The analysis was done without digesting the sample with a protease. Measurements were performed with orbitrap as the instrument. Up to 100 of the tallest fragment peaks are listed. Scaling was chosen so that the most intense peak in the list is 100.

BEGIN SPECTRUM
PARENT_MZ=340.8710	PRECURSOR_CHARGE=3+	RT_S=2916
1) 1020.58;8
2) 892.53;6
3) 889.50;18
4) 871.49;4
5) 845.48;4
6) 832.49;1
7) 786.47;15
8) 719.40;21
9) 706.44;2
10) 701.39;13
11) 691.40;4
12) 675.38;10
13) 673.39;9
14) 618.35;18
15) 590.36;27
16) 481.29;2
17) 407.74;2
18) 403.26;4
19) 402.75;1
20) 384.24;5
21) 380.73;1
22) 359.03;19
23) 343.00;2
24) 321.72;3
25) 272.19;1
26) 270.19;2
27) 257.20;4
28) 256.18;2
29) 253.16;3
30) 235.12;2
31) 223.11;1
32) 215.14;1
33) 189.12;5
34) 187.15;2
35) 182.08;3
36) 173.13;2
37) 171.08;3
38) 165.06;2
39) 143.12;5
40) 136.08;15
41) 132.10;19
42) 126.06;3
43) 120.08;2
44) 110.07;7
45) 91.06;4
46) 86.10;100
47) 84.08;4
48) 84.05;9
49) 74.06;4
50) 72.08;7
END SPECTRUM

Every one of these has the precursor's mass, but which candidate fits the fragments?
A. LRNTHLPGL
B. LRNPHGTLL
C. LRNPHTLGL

Choice C (LRNPHTLGL). Ion matches (b and y): 6 for A, 8 for B and 10 for C.

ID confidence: secure, 99%
Ions assigned: imm(L/I) (86.10) | b6 (719.40) | y1 (132.10) | b8 (889.50) | b5 (618.35) | b6-H2O (701.39) | imm(H) (110.07) | y2 (189.12) | b3 (384.24) | b8-H2O (871.49) | imm(T) (74.06) | a6 (691.40) | y4 (403.26) | b2-NH3 (253.16) | internal TL-CO (187.15) | b2 (270.19) | internal PH (235.12) | b4 (481.29) | b7-H2O++ (407.74) | internal TL (215.14) | b7 (832.49)